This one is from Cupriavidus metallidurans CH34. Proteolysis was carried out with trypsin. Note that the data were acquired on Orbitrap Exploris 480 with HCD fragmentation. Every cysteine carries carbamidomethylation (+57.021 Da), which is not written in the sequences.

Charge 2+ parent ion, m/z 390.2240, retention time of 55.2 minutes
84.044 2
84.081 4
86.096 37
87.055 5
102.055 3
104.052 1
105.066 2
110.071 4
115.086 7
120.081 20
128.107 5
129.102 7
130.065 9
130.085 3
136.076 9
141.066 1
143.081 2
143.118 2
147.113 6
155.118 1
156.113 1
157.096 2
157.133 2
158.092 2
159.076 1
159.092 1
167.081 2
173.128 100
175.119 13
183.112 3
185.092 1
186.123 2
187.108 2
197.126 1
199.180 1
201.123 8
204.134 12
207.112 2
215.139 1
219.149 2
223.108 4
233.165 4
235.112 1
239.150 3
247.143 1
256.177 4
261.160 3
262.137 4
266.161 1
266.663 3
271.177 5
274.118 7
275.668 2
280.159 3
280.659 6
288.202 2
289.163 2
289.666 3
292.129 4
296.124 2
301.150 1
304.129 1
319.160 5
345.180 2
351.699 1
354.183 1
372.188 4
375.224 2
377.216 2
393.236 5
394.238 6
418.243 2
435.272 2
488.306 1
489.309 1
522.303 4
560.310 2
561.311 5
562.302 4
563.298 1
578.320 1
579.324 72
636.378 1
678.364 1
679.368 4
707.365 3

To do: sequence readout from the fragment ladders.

A neutral mass of 778.433 Da follows from the precursor at m/z 390.2240 with charge 2+.

y ladder as read from the C-terminus, with water plus a proton (19.018) as the base:
y1 175.119: +156.101 = R
y2 288.202: +113.083 = L/I
y3 435.272: +147.070 = F
y4 522.303: +87.031 = S
y5 579.324: +57.021 = G
End of the y ladder to MH+: 200.12 = possibly L/I + S, or T + V

Reading the b ions from the N-terminus, with a proton (1.007) as the start:
b2 201.123: +200.116 = possibly L/I + S, or T + V
b4 345.180: +144.057 = possibly G + S
Spacing between the final b ion and MH+ minus water: 416.25 = an open gap

Reading, N- to C-terminus: [200.116]GSFLR (unresolved stretches are given as masses). Any L could be I.

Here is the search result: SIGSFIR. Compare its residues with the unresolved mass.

SI weighs 200.116, for the gap of 200.116.
Its calculated mass is 778.434 Da, and the precursor gives 778.433.

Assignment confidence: near certain
Ion assignments: 175.119 (y(1)), 288.202 (y(2)), 435.272 (y(3)), 522.303 (y(4)), 579.324 (y(5)), 201.123 (b(2)), 345.180 (b(4)), 158.092 (y(1)-NH3), 271.177 (y(2)-NH3), 418.243 (y(3)-NH3), 561.311 (y(5)-H2O), 562.302 (y(5)-NH3), 183.112 (b(2)-H2O), 173.128 (a(2)), 233.165 (internal FI-CO), 261.160 (internal FI), 274.118 (internal GSF-H2O), 292.129 (internal GSF), 86.096 (immonium L/I), 120.081 (immonium F)